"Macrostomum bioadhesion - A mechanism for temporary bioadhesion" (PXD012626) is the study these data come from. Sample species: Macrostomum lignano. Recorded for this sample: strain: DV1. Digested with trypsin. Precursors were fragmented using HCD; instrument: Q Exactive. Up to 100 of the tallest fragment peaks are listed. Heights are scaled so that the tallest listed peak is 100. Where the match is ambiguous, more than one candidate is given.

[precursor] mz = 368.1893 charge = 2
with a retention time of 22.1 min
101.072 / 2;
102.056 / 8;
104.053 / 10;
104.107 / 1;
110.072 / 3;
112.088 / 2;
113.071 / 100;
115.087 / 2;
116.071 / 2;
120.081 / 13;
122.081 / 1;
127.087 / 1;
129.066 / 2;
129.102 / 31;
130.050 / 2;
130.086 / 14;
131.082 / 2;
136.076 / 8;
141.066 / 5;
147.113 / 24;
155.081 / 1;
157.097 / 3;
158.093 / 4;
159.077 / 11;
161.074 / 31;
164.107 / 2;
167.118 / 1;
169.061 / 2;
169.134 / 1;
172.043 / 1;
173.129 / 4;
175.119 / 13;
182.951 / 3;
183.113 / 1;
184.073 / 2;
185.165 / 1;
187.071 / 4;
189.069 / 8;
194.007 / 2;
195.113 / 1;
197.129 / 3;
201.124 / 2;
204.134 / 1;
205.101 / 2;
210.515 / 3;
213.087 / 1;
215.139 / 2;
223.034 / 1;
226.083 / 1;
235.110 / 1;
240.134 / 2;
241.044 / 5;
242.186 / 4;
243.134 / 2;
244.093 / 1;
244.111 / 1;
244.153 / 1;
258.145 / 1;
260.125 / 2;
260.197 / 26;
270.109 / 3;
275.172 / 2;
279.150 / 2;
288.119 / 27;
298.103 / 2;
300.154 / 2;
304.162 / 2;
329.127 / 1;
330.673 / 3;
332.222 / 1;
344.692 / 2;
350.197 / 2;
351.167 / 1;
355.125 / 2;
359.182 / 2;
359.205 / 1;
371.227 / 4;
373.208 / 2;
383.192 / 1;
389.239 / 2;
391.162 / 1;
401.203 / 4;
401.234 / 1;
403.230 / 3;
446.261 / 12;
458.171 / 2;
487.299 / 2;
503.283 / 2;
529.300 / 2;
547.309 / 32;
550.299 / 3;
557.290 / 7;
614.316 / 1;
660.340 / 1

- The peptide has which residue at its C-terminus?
  That is lysine (K).

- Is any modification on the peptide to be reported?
  No reportable modification.

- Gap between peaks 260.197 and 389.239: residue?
  Spacing 129.042 -> glutamate (E), residue mass 129.043.

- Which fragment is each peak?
  y5 (547.309); y1-H2O (129.102); a2 (161.074); TGE internal (288.119); y2 (260.197); y1 (147.113); y1-NH3 (130.086); y4 (446.261); Imm-M (104.053); Imm-E (102.056); b2 (189.069); y2-H2O (242.186); y3-H2O (371.227); TGEL internal (401.203); TGE-H2O internal (270.109); y6-H2O++ (330.673); b5-H2O (458.171); y5-H2O (529.300); y3 (389.239); parent-H2O++ (359.182); GEL internal (300.154); y6-H2O (660.340); b4-H2O (329.127)

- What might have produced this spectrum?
  GMTGELK
How sure: 98%
Close rivals: none

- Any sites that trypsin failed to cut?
  None were missed.

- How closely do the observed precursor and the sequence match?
  With a calculated m/z of 368.1889, the error comes to +1.0 ppm.